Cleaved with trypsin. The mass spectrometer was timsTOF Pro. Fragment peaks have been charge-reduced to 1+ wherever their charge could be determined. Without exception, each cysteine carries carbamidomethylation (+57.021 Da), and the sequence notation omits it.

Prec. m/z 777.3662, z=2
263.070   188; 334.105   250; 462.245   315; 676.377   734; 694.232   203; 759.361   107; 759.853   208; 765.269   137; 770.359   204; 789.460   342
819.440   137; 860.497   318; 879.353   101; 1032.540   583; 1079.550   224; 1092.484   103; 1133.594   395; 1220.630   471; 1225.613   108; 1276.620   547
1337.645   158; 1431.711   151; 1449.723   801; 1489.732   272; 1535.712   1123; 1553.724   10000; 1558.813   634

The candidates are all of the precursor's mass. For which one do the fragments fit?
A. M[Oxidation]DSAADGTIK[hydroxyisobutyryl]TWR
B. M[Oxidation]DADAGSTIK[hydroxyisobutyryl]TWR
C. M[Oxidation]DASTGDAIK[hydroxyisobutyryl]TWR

C, i.e. M[Oxidation]DASTGDAIK[hydroxyisobutyryl]TWR.

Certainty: good, 90%
Annotation: y3 at 462.245, y4 at 676.377, y5 at 789.460, y6 at 860.497, y8 at 1032.540, y9 at 1133.594, y10 at 1220.630, b2 at 263.070, b3 at 334.105, b7 at 694.232, b8 at 765.269, b10 at 1092.484, precursor at 1553.724